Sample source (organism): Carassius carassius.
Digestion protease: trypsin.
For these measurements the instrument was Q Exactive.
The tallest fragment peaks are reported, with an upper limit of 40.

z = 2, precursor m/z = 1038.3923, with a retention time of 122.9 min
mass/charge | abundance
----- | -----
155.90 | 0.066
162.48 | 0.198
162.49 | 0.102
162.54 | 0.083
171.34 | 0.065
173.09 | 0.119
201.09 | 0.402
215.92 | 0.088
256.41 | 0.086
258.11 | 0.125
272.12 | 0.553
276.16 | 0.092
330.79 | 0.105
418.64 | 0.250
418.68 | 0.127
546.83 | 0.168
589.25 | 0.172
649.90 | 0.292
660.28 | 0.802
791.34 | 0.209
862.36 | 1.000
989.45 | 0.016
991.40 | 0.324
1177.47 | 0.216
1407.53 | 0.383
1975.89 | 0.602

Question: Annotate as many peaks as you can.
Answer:
m/z 276.16: y2 +EK
m/z 201.09: b2 +AE
m/z 272.12: b3 +A
m/z 589.25: y5-98
m/z 660.28: y6-98
m/z 791.34: y7-98
m/z 862.36: y8-98
m/z 991.40: y9-98
m/z 1177.47: y10-98
m/z 1407.53: y12-98
m/z 173.09: a2
m/z 258.11: int(AAD)

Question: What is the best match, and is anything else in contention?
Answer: AEAADLDDWEAMAS[+79.9663]DEEK (confident)

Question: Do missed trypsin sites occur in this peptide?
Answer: It has none.

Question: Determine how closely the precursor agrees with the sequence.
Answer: We calculate m/z 1038.3930, so the error is -0.7 ppm.